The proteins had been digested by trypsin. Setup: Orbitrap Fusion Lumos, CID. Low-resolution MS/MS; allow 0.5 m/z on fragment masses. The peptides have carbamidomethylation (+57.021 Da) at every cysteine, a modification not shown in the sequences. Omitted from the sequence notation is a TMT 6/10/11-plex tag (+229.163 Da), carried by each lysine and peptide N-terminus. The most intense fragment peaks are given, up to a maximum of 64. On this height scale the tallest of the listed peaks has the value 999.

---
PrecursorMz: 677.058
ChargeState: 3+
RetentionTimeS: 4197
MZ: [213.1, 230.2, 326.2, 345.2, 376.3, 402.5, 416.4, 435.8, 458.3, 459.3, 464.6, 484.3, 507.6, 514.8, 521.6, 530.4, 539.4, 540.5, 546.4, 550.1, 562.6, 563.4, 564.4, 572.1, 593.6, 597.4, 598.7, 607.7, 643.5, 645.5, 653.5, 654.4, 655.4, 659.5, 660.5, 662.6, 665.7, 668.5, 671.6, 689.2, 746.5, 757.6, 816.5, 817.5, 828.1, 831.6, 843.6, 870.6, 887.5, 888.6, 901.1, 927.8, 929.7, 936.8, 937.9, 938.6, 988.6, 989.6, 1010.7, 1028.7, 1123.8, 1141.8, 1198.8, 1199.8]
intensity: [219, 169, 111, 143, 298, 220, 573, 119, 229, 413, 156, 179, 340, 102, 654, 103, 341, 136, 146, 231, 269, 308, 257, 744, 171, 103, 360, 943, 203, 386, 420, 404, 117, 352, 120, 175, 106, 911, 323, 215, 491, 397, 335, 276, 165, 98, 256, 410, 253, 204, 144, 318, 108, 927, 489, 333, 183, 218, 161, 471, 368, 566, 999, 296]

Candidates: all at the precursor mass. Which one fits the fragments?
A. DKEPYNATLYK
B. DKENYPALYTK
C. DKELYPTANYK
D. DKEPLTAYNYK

The answer is D, DKEPLTAYNYK.

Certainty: 0.99
Labelled peaks: y1+ = 376.3 | y2+ = 539.4 | y3+ = 653.5 | y4+ = 816.5 | y5+ = 887.5 | y6+ = 988.6 | y8+ = 1198.8 | y10+++ = 562.6 | b1+ = 345.2 | b3+ = 831.6 | b3++ = 416.4 | b5++ = 521.6 | b6++ = 572.1 | b7++ = 607.7 | b8++ = 689.2 | y2+ M+1 = 540.5 | y8+ M+1 = 1199.8